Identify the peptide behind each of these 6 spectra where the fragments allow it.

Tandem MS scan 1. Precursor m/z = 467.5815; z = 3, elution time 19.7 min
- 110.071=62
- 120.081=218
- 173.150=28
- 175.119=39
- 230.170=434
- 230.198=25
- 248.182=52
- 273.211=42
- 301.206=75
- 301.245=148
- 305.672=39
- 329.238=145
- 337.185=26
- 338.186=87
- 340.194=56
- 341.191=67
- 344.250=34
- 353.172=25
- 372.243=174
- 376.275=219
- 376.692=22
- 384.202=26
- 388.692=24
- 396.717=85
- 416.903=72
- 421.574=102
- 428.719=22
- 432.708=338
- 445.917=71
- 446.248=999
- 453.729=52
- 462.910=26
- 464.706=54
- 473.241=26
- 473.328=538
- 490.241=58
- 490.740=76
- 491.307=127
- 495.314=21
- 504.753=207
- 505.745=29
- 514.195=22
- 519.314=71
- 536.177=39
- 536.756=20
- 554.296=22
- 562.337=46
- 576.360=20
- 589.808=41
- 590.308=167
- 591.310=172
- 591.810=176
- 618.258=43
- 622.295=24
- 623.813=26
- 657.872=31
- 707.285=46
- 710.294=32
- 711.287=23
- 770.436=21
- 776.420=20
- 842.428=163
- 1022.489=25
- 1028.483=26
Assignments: 376.275 y1; 473.328 y2; 305.672 y3^2+; 536.756 y7^2+; 329.238 b1; 504.753 y7-CH4SO^2+; 301.245 a1; 446.248 p-CH4SO^3+; 230.170 whole tag
Leading candidate: (tmt)-VPM(ox)MSDPK(tmt) plus a sodium ion in place of a proton (+21.982 Da), site not determined
P(correct): 0.50
Competing matches: (tmt)-VPMM(ox)SDPK(tmt) and a sodium ion in place of a proton (+21.982 Da), position not fixed by the fragments [0.30]; (tmt)-VP(ox)MMSDPK(tmt), carrying a sodium ion in place of a proton (+21.982 Da) at an undetermined site [0.10]
Observed mass: 1399.723 Da

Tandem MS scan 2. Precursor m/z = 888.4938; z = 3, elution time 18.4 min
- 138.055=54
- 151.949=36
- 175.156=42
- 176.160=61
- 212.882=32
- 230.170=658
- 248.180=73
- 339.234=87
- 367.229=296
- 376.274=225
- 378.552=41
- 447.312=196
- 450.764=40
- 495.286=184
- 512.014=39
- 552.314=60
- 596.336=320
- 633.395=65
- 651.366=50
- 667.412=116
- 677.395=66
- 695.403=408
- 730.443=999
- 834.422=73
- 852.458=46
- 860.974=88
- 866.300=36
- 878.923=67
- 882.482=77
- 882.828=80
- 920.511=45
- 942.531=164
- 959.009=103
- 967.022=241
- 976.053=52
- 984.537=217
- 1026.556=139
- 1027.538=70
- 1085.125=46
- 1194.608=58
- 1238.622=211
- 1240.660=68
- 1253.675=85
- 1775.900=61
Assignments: 376.274 y1; 447.312 y2; 633.395 y3; 730.443 y4; 942.531 y6; 984.537 y14^2+; 367.229 b1; 495.286 b2; 596.336 b3; 695.403 b4; 920.511 b6; 860.974 b12^2+; 967.022 b14^2+; 677.395 b4-H2O; 852.458 b12-NH3^2+; 339.234 a1; 667.412 a4; 882.482 p-NH3^3+; 230.170 whole tag
Leading candidate: (tmt)-HQTVPQNTGGK(tmt)NPDPWAK(tmt) isolated at M+1
P(correct): 0.99
Theoretical neutral mass: 2661.4596 Da
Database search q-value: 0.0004
Observed mass: 2662.460 Da (M+1 peak)

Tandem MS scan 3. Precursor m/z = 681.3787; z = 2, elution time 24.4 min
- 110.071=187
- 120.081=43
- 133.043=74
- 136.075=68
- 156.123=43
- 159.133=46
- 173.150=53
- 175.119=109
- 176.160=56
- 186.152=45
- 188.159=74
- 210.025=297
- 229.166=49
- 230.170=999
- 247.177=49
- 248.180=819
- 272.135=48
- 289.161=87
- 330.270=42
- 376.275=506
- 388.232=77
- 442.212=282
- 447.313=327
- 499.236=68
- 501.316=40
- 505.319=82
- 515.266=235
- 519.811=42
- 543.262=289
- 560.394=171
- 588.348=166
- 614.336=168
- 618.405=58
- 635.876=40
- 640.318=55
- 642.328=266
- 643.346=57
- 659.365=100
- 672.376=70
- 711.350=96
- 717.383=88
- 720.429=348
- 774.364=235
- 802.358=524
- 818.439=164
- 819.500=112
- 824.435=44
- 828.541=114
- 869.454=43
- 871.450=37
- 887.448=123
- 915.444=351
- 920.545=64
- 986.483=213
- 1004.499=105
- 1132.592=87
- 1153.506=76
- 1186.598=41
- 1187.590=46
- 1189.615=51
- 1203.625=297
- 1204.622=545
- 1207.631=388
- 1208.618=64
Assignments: 376.275 y1; 447.313 y2; 560.394 y3; 720.429 y4; 819.500 y5; 920.545 y6; 442.212 b2; 543.262 b3; 642.328 b4; 802.358 b5; 915.444 b6; 986.483 b7; 515.266 a3; 614.336 a4; 774.364 a5; 887.448 a6; 672.376 p-H2O^2+; 133.043 imm. C(cam); 230.170 whole tag
Leading candidate: (tmt)-D(-h2o)DTVC(cam)LAK(tmt)
P(correct): 0.45
Competing matches: (tmt)-DD(-h2o)TVC(cam)LAK(tmt) [0.45]
Observed mass: 1360.743 Da

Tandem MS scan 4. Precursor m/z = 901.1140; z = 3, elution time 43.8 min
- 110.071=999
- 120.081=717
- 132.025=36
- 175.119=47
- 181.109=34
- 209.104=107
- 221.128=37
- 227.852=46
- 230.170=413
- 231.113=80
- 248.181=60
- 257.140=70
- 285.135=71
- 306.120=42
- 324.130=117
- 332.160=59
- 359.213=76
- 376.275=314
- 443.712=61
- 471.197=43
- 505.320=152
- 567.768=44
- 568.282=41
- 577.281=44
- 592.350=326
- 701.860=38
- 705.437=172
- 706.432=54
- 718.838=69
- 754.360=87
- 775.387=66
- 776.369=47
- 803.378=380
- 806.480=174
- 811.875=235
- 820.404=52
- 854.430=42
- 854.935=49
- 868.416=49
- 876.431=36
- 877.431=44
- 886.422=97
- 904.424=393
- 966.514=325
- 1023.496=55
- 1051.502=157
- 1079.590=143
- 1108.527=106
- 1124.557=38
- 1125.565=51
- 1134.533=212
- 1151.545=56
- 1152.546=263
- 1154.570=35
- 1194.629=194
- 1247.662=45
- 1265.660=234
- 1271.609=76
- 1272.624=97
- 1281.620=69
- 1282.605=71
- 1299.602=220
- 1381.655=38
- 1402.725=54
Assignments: 376.275 y1; 505.320 y2; 592.350 y3; 705.437 y4; 806.480 y5; 966.514 y6; 1079.590 y7; 1194.629 y8; 1265.660 y9; 1402.725 y10; 701.860 y10^2+; 775.387 y11^2+; 359.213 b1; 803.378 b5; 904.424 b6; 1051.502 b7; 1152.546 b8; 1299.602 b9; 718.838 b10^2+; 754.360 b11^2+; 811.875 b12^2+; 868.416 b13^2+; 1247.662 y9-H2O; 886.422 b6-H2O; 1134.533 b8-H2O; 1281.620 b9-H2O; 1282.605 b9-NH3; 876.431 a6; 1023.496 a7; 1271.609 a9; 181.109 int. HA-CO; 209.104 int. HA; 257.140 int. FH-CO; 285.135 int. FH; 324.130 int. HAD; 471.197 int. FHAD; 110.071 imm. H; 120.081 imm. F; 230.170 whole tag
Leading candidate: (tmt)-EFN(-nh3)AETFTFHADIC(cam)TLSEK(tmt)
P(correct): 0.70
Observed mass: 2700.320 Da

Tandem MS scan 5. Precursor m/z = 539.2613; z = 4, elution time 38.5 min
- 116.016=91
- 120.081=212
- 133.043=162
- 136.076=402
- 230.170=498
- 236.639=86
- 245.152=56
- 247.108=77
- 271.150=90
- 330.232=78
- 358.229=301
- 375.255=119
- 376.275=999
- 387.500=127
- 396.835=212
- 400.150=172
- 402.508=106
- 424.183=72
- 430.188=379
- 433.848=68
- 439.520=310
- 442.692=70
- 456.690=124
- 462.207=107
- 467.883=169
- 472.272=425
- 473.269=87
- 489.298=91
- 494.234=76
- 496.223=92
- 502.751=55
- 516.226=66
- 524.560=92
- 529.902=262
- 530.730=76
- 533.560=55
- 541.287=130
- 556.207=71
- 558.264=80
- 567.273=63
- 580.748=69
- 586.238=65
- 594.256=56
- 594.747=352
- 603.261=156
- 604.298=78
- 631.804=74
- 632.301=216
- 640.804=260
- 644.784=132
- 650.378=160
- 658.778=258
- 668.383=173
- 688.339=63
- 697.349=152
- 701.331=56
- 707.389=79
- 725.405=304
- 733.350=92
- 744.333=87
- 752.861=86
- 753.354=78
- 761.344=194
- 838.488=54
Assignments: 376.275 y1; 668.383 y3; 725.405 y4; 838.488 y5; 567.273 y7^2+; 640.804 y8^2+; 697.349 y9^2+; 358.229 b1; 472.272 b2; 632.301 b3; 761.344 b4; 650.378 y3-H2O; 707.389 y4-H2O; 558.264 y7-H2O^2+; 631.804 y8-H2O^2+; 688.339 y9-H2O^2+; 752.861 y10-H2O^2+; 753.354 y10-NH3^2+; 330.232 a1; 733.350 a4; 556.207 int. LFE(ca)Q; 120.081 imm. F; 133.043 imm. C(cam); 136.076 imm. Y; 230.170 whole tag
Leading candidate: (tmt)-QNC(cam)ELFEQLGEYK(tmt) and a calcium ion in place of two protons (+37.947 Da), position not fixed by the fragments
P(correct): 0.90
Observed mass: 2153.016 Da

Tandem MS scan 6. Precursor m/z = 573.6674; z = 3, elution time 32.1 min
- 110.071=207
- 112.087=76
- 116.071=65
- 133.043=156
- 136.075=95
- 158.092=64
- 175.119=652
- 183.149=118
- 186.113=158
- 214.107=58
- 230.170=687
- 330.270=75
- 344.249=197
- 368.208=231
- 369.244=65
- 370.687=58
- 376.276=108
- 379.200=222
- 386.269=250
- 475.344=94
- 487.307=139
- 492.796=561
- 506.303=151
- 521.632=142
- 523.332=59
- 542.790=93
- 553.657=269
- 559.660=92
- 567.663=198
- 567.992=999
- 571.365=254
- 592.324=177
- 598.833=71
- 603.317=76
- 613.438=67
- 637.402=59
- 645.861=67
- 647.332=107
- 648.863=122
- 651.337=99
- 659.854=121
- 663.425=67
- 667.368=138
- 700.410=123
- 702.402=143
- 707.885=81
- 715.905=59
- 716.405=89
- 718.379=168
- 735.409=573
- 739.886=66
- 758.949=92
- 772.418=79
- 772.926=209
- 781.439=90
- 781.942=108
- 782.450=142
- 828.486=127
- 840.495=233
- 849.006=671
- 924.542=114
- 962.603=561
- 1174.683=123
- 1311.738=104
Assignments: 175.119 y1; 613.438 y5; 962.603 y8; 598.833 y10^2+; 667.368 y11^2+; 386.269 b1; 523.332 b2; 379.200 b4^2+; 603.317 b8^2+; 659.854 b9^2+; 716.405 b10^2+; 158.092 y1-NH3; 506.303 b2-NH3; 370.687 b4-NH3^2+; 651.337 b9-NH3^2+; 707.885 b10-NH3^2+; 567.663 p-H2O^3+; 567.992 p-NH3^3+; 110.071 imm. H; 112.087 imm. R-NH3; 136.075 imm. Y; 230.170 whole tag
Leading candidate: (tmt)-RHPDYSVVLLLR and a sodium ion in place of a proton (+21.982 Da), position not fixed by the fragments
P(correct): 0.90
Observed mass: 1717.980 Da

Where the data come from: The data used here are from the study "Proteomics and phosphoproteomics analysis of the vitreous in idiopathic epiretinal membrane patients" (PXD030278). Taxon: Homo sapiens. The study characterizes the vitreous proteome and phosphoproteome of patients with idiopathic epiretinal membrane, compared with patients with idiopathic macular hole as controls, to find fibrosis-related biomarkers and therapeutic targets. Samples were TMT-labelled and pooled, with parallel reaction monitoring used for verification. Sample details: material: vitreous humor. The proteins underwent trypsin digestion. Instrument: Orbitrap Exploris 480; fragmentation: HCD.